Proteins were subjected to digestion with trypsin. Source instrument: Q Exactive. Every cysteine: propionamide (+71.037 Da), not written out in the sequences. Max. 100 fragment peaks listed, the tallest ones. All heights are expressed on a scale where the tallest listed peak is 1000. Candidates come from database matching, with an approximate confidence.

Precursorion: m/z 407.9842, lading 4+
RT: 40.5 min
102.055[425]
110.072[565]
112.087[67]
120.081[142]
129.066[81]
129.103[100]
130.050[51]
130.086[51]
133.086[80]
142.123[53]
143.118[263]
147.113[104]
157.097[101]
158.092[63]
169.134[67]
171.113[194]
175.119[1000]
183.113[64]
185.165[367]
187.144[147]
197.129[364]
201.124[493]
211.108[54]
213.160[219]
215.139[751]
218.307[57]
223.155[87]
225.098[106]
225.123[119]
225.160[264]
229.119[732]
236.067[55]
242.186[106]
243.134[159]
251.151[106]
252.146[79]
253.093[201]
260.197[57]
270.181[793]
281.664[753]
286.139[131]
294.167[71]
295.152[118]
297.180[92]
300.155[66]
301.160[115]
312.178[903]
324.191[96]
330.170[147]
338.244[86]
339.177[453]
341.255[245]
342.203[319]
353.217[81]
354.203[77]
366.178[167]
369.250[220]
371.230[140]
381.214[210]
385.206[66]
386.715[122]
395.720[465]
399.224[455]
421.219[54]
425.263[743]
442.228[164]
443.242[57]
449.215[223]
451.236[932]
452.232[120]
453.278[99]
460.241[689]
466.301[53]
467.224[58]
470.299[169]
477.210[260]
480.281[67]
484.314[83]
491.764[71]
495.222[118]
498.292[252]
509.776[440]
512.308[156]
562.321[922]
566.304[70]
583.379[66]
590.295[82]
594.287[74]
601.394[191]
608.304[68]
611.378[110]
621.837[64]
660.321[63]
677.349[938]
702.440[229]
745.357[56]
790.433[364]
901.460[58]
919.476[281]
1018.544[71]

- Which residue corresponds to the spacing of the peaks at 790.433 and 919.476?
  Difference 129.043, in line with glutamate (E) (residue mass 129.043).

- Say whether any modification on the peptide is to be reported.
  No, none.

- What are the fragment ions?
  immonium E at 102.06; immonium H at 110.07; immonium R-NH3 at 112.09; a2 at 129.10; int. GL-CO at 143.12; b2 at 157.10; y1-NH3 at 158.09; int. GL at 171.11; y1 at 175.12; int. LV-CO at 185.17; int. VE-CO at 201.12; int. VE-H2O at 211.11; int. LV at 213.16; int. EL-CO at 215.14; int. HI-CO at 223.16; int. DH-CO at 225.10; int. EL-H2O at 225.12; int. VE at 229.12; a3 at 242.19; int. EL at 243.13; int. HI at 251.15; int. DH at 253.09; b3 at 270.18; y4++ at 281.66; y2-H2O at 294.17; y2-NH3 at 295.15; y2 at 312.18; int. LVE-H2O at 324.19; y5-H2O++ at 330.17; y5++ at 339.18; a4 at 341.26; int. LVE at 342.20; int. IDH at 366.18; b4 at 369.25; y6-H2O++ at 386.72; y6++ at 395.72; int. GLVE at 399.22; y3 at 425.26; y7-H2O++ at 451.24; y7++ at 460.24; a5 at 470.30; b5-H2O at 480.28; int. EIDH at 495.22; b5 at 498.29; y8++ at 509.78; y4 at 562.32; a6 at 583.38; b6 at 611.38; y10-H2O++ at 621.84; y5-NH3 at 660.32; y5 at 677.35; y6 at 790.43; y7-H2O at 901.46; y7 at 919.48; y8 at 1018.54

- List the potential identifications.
  VGLVELVEIDHIHR (99%)

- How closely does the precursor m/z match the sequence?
  Theory gives m/z 407.9834; the error is then +1.9 ppm.

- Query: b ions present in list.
  b2, b3, b4, b5 and b6.